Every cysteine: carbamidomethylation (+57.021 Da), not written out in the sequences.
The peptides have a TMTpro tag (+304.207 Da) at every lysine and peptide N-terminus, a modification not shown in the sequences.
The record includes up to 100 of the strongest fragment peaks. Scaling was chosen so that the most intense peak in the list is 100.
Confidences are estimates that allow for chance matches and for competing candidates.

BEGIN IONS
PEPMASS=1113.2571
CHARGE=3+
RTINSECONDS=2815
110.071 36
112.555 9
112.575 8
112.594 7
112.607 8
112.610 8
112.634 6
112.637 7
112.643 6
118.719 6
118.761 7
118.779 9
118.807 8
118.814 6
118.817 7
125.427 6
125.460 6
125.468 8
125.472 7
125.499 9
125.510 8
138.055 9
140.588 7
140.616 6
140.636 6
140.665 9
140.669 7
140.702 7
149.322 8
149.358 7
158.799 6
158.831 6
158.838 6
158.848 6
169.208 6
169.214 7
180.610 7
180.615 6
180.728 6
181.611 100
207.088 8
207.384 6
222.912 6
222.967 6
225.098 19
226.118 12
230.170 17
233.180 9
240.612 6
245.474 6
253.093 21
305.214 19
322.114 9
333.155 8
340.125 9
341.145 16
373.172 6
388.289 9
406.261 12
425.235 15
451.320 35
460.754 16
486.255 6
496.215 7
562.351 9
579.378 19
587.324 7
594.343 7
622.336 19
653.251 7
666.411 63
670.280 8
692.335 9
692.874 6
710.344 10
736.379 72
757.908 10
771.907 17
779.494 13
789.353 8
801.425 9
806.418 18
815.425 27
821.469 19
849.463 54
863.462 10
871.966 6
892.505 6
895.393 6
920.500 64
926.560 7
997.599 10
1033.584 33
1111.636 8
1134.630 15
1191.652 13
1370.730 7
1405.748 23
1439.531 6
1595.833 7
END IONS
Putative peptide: TSENLALTGVDHSLPQDGSNAFISQK 99%
Mods: only the fixed ones
Mass error: +1.4 ppm
Matched intensity: 57%
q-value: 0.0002
From protein: Cyclin-T1 (CCNT1, O60563)
Location: 351-376
Precursor neutral mass: 3336.749 Da
Annotation: 110.071 = immonium H | 207.088 = internal HS-H2O | 225.098 = internal HS | 226.118 = internal PQ | 253.093 = internal DH | 305.214 = cleaved tag | 322.114 = internal DHS-H2O | 333.155 = internal NAF | 340.125 = internal DHS | 341.145 = internal PQD | 373.172 = internal TGVD | 406.261 = b1 | 451.320 = y1 | 562.351 = y2-NH3 | 579.378 = y2 | 594.343 = a3 | 622.336 = b3 | 666.411 = y3 | 736.379 = b4 | 771.907 = b12^2 | 779.494 = y4 | 806.418 = b13-H2O^2 | 815.425 = b13^2 | 821.469 = a5 | 849.463 = b5 | 871.966 = b14^2 | 892.505 = a6 | 920.500 = b6 | 926.560 = y5 | 997.599 = y6 | 1033.584 = b7 | 1111.636 = y7 | 1134.630 = b8 | 1191.652 = b9 | 1370.730 = y10 | 1405.748 = b11 | 1595.833 = y12

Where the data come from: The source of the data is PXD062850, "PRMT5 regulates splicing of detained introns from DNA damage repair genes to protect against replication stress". The sample under study is from Homo sapiens. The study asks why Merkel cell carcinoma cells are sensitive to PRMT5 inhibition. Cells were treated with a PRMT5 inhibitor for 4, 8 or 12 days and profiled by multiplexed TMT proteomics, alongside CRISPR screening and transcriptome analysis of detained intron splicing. Sample details: material: Merkel cell carcinoma cells. Proteins were subjected to digestion with trypsin. Instrument: Orbitrap Eclipse (fragmentation by HCD).